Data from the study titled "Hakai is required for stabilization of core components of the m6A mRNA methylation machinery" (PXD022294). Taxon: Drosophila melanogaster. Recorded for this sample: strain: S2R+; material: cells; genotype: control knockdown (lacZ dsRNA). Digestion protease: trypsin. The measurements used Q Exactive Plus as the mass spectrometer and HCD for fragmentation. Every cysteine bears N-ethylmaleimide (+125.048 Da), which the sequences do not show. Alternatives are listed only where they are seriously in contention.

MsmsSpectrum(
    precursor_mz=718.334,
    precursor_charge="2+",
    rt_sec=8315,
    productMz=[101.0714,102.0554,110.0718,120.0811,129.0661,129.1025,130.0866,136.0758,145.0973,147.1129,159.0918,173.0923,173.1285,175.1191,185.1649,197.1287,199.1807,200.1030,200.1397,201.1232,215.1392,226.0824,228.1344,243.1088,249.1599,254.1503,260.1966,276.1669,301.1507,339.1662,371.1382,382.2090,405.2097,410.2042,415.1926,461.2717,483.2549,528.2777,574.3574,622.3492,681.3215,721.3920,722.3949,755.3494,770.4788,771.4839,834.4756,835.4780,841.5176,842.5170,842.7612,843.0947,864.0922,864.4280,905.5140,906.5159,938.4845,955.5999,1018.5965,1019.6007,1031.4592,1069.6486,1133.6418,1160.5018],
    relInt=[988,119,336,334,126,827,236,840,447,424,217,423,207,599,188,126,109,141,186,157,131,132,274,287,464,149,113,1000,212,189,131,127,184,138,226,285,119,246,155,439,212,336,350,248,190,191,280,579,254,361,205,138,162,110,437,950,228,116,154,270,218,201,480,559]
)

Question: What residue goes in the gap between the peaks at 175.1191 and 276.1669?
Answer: That is a gap of 101.0478, so it matches threonine (T) (residue mass 101.0477).

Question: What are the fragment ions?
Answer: 175.1191 [y1 +R], 276.1669 [y2 +T], 405.2097 [y3 +E], 681.3215 [y5 +FE], 371.1382 [b3 +CAA], 755.3494 [b6 +LRD], 1031.4592 [b8 +FE], 1160.5018 [b9 +E], 102.0554 [immonium E], 120.0811 [immonium F]

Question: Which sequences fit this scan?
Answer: CAALRDFEETR [0.99]
Likely co-fragmented peptide: TAQNLAIM[Oxidation]LGGSLK, 2+, precursor 716.90. Ions: 147.1129 [y1], 173.0923 [b2], 260.1966 [y2], 301.1507 [b3], 415.1926 [b4], 461.2717 [y5], 528.2777 [b5], 574.3574 [y6], 721.3920 [y7], 834.4756 [y8], 905.5140 [y9], 1018.5965 [y10]